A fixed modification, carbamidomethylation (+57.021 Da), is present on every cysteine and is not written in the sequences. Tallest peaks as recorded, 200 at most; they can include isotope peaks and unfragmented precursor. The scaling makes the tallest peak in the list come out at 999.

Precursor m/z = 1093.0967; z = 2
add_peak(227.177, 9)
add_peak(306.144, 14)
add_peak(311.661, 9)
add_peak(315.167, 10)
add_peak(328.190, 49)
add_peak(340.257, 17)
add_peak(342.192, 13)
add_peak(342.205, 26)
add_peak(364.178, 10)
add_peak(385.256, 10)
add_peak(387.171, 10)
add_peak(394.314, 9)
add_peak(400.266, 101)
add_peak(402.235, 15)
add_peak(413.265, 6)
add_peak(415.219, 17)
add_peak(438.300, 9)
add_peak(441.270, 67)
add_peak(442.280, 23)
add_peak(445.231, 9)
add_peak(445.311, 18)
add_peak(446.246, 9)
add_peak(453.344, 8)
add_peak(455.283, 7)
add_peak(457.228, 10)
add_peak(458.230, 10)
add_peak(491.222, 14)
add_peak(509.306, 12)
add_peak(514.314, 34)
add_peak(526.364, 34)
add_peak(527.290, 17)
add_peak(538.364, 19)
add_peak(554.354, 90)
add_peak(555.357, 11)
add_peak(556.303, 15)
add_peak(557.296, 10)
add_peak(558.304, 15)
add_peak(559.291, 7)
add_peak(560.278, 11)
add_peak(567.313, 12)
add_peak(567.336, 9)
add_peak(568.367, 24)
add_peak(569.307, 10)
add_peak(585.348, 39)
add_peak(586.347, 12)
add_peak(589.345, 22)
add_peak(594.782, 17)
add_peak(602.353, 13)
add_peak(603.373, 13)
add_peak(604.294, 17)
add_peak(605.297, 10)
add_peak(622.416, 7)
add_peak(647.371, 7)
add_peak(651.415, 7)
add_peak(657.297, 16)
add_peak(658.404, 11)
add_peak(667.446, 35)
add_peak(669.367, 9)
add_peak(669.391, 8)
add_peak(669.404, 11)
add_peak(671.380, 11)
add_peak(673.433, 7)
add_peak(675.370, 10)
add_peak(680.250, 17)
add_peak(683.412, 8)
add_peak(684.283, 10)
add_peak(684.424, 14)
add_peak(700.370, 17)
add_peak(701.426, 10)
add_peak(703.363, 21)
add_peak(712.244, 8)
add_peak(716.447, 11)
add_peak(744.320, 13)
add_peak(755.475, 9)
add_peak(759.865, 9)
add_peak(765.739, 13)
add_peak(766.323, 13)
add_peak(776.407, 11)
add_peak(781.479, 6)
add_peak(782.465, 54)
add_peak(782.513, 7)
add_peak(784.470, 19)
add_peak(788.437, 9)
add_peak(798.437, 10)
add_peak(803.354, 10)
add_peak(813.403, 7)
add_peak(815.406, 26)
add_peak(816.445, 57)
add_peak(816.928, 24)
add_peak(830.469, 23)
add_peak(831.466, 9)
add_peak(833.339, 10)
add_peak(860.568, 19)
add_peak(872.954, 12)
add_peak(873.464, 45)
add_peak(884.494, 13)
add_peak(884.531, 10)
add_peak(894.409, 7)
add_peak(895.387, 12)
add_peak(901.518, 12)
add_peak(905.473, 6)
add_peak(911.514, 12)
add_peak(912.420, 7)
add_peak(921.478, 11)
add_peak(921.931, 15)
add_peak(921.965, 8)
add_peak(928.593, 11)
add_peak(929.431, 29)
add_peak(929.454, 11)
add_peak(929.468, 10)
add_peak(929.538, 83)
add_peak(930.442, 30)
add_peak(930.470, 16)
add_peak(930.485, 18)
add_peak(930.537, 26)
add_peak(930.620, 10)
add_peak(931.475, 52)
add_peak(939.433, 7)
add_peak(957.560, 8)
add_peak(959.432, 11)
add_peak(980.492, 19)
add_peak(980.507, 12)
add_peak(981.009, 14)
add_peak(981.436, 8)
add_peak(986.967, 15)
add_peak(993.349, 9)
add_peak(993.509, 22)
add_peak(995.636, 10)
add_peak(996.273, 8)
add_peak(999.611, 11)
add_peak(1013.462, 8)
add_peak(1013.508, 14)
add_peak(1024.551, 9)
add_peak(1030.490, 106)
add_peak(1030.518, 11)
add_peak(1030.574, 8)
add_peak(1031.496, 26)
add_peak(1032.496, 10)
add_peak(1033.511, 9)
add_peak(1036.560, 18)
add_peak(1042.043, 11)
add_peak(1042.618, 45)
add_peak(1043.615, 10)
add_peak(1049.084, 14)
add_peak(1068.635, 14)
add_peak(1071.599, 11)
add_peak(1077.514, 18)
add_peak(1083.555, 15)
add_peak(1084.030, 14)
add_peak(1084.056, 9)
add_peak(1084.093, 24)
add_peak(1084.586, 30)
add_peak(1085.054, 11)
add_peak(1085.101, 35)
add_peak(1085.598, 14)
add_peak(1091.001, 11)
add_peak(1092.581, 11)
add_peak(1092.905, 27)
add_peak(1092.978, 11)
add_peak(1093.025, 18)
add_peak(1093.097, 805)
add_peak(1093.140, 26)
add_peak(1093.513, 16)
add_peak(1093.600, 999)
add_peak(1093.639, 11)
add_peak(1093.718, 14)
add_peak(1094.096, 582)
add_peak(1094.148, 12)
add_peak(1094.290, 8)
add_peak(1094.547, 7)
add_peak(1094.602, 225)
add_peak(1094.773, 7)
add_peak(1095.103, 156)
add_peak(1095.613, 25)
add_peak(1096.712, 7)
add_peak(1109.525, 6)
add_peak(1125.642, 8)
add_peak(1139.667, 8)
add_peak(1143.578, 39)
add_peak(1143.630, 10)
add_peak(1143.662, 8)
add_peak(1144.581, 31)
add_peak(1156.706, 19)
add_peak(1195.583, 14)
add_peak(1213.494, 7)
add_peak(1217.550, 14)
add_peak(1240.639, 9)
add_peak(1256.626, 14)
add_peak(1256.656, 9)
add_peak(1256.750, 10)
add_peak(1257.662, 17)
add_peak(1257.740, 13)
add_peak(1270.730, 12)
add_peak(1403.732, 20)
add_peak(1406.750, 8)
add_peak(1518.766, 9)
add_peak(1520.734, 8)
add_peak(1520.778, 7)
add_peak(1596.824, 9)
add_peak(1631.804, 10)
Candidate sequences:
#1 LLVDLLDFLLTNDDANPKR - 99%
Mods: none
Elemental formula: C98H161N25O31
Calculated mass: 2184.1790 Da
Intensity explained: 59%
Bonds covered: 16 of 18
Precursor neutral mass: 2184.179 Da
Labelled peaks: 227.177 is b_2 | 328.190 is internal LVD | 342.205 is internal DLL | 400.266 is y_3 | 441.270 is b_4 | 457.228 is internal DLLD | 514.314 is y_4 | 526.364 is a_5 | 554.354 is b_5 | 555.357 is b_5 M+1 | 585.348 is y_5 | 586.347 is y_5 M+1 | 667.446 is b_6 | 700.370 is y_6 | 782.465 is b_7 | 815.406 is y_7 | 872.954 is y_15++ | 911.514 is b_8-H2O | 912.420 is y_8-NH3 | 921.478 is y_16-H2O++ | 921.965 is y_16-NH3++ | 929.454 is y_8 | 929.538 is b_8 | 930.485 is y_16++ | 1013.462 is y_9-NH3 | 1030.490 is y_9 | 1031.496 is y_9 M+1 | 1032.496 is y_9 M+2 | 1036.560 is y_18++ | 1042.618 is b_9 | 1043.615 is b_9 M+1 | 1084.093 is precursor-H2O++ | 1084.586 is precursor-H2O++ M+1 | 1093.097 is precursor++ | 1093.600 is precursor++ M+1 | 1094.096 is precursor++ M+2 | 1143.578 is y_10 | 1144.581 is y_10 M+1 | 1256.656 is y_11 | 1256.750 is b_11 | 1403.732 is y_12 | 1518.766 is y_13

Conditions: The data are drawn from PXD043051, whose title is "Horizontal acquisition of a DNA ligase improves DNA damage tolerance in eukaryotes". This one is from Adineta vaga. The sample: material: whole animal soluble protein extract. The protein sample was treated with trypsin for digestion. MS used: timsTOF Pro.